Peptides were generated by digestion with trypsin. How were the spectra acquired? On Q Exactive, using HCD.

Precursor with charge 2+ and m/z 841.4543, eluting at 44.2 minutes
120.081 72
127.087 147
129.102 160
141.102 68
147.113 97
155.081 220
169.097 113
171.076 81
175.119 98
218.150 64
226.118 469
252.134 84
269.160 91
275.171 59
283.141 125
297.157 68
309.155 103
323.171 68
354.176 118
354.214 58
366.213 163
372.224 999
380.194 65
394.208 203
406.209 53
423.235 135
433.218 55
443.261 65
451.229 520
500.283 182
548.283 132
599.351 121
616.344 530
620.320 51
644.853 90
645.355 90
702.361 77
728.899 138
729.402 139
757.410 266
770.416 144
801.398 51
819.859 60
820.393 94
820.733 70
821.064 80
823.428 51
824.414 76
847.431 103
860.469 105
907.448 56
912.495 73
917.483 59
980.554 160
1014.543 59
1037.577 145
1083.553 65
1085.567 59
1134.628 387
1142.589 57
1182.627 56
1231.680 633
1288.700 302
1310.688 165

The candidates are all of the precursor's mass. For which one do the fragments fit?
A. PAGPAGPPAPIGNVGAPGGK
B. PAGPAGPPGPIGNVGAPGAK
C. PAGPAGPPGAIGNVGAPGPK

B, which is PAGPAGPPGPIGNVGAPGAK. Totals of matched b and y ions: 15 for A, 28 for B and 17 for C.

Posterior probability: 0.99
Labelled peaks:
mz,ion
127.087,internal GP-CO
129.102,y1-H2O
141.102,a2
147.113,y1
155.081,internal GP
169.097,b2
218.150,y2
226.118,b3
252.134,internal GPP
275.171,y3
283.141,internal GPAG
297.157,internal AGPA
309.155,internal GPPG
323.171,b4
354.214,y4-H2O
366.213,a5
372.224,y4
394.208,b5
423.235,a6
433.218,b6-H2O
443.261,y5
451.229,b6
500.283,y6
548.283,b7
599.351,y7
616.344,y14²⁺
644.853,y15²⁺
645.355,y15²⁺ iso1
702.361,b9
728.899,y17²⁺
729.402,y17²⁺ iso1
757.410,y18²⁺
770.416,y9
912.495,b11
980.554,y11
1037.577,y12
1083.553,b13
1134.628,y13
1182.627,b14
1231.680,y14
1288.700,y15
1310.688,b16